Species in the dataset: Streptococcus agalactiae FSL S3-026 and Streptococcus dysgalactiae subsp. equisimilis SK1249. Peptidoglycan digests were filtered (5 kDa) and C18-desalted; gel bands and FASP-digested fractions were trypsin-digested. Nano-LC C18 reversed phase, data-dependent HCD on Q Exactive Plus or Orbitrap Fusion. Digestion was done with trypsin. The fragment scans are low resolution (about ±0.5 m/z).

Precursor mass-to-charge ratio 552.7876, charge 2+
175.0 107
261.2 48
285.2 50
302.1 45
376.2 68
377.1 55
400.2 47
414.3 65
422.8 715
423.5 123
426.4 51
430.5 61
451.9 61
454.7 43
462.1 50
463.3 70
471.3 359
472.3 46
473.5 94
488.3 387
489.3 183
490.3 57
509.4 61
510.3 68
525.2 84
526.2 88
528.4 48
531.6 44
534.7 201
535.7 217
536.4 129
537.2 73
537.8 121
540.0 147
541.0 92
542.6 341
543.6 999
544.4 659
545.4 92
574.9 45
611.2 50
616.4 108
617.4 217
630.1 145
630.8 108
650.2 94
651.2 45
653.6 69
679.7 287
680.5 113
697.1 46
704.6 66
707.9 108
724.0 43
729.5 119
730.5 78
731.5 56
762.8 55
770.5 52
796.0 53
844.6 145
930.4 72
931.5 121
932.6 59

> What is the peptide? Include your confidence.
YPDLKPTDR (prob. 99%)

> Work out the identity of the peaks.
175.0: y1 | 261.2: b2 | 376.2: b3 | 422.8: y7²⁺ | 488.3: y4 | 489.3: b4 | 490.3: b4 iso1 | 543.6: parent-H2O²⁺ | 616.4: y5 | 617.4: b5 | 729.5: y6 | 844.6: y7 | 930.4: b8

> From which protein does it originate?
Protein B (P09879, Streptococcus agalactiae), residues 145 to 153 (shared; other genes: 4).

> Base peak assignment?
mz=543.6; ion=parent-H2O²⁺; description=the whole peptide after loss of water

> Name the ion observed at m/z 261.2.
The signal at m/z 261.2 corresponds to b2, namely the first 2 residues (YP), charge 1+.

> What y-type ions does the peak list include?
y1, y4, y5, y6 and y7.